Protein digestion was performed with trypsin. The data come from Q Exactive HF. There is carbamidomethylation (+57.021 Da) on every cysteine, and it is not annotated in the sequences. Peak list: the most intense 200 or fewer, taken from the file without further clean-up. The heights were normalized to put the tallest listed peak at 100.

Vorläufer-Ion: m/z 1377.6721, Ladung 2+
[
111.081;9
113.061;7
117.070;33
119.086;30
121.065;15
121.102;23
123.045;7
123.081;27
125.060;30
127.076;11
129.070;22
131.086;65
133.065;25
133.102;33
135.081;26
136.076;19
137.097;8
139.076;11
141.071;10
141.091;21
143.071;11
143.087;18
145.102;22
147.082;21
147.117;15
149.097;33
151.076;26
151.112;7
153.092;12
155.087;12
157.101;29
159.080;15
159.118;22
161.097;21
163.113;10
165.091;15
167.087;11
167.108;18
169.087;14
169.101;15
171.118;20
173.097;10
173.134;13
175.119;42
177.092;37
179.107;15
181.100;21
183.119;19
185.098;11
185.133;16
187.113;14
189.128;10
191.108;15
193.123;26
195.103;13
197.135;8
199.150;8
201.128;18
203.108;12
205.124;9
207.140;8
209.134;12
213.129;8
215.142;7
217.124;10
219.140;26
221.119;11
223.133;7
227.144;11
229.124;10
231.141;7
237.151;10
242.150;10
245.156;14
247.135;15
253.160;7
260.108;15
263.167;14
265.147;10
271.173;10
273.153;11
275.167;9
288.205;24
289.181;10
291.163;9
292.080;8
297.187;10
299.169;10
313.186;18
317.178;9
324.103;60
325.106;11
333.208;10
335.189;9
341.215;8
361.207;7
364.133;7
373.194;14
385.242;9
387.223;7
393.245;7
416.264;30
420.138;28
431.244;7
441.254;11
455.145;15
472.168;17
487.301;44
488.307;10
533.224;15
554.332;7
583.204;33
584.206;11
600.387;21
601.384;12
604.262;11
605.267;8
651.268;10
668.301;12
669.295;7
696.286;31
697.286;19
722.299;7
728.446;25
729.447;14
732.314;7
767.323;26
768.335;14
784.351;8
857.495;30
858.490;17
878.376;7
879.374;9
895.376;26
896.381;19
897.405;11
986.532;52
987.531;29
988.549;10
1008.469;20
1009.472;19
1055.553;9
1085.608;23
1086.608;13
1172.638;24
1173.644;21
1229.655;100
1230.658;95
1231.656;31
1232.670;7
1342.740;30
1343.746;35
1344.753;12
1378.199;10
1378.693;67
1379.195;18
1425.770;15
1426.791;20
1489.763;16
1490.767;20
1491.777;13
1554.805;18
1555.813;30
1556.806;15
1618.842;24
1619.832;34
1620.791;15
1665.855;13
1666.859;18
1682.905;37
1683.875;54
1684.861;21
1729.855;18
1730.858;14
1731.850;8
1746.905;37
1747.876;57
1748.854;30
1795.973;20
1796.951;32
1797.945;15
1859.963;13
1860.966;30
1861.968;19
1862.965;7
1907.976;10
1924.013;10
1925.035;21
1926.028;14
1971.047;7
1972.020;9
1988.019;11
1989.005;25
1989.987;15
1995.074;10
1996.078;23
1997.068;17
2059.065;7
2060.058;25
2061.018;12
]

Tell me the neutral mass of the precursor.
2753.330 Da. Working: subtract the proton mass 1.00728 from the m/z, then multiply by 2.

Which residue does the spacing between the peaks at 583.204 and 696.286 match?
The interval measures 113.082 and matches leucine or isoleucine (L/I), residue mass 113.084.

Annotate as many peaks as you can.
- y1 +R, 175.119
- y2 +L, 288.205
- y3 +Q, 416.264
- y4 +A, 487.301
- y5 +L, 600.387
- y6 +Q, 728.446
- y7 +E, 857.495
- y8 +E, 986.532
- y9 +V, 1085.608
- y10 +S, 1172.638
- y11 +G, 1229.655
- y12 +I, 1342.740
- y13 +M[Oxidation], 1489.763
- y16 +IQE, 1859.963
- y17 +Q, 1988.019
- y18 +A, 2059.065
- b2 +YC, 324.103
- b3 +M, 455.145
- b4 +Q, 583.204
- b5 +L, 696.286
- b6 +A, 767.323
- b8 +QI, 1008.469
- y13-CH4SO, 1425.770
- y15-NH3, 1729.855
- y16-CH4SO, 1795.973
- y17-CH4SO, 1924.013
- y18-CH4SO, 1995.074
- int QLA, 313.186
- int MQL, 373.194
- int CMQ, 420.138
- int CMQL, 533.224
- Y immonium, 136.076
- b2 13C, 325.106
- y4 13C, 488.307
- b4 13C, 584.206
- b5 13C, 697.286
- y6 13C, 729.447
- y8 13C, 987.531
- b8 13C, 1009.472
- y9 13C, 1086.608
- y10 13C, 1173.644
- y11 13C, 1230.658
- y11 13C2, 1231.656
- y11 13C3, 1232.670
- y12 13C, 1343.746
- y12 13C2, 1344.753
- y13 13C, 1490.767
- y13 13C2, 1491.777
- y15-NH3 13C, 1730.858
- y15-NH3 13C2, 1731.850
- y18-CH4SO 13C, 1996.078
- y18-CH4SO 13C2, 1997.068

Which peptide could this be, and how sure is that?
YCMQLAQIQEM[Oxidation]IGSVEEQLAQLR 99%

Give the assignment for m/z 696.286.
Ion: b5. m/z: 696.286. Corresponds to the first 5 residues (YCMQL), charge 1+.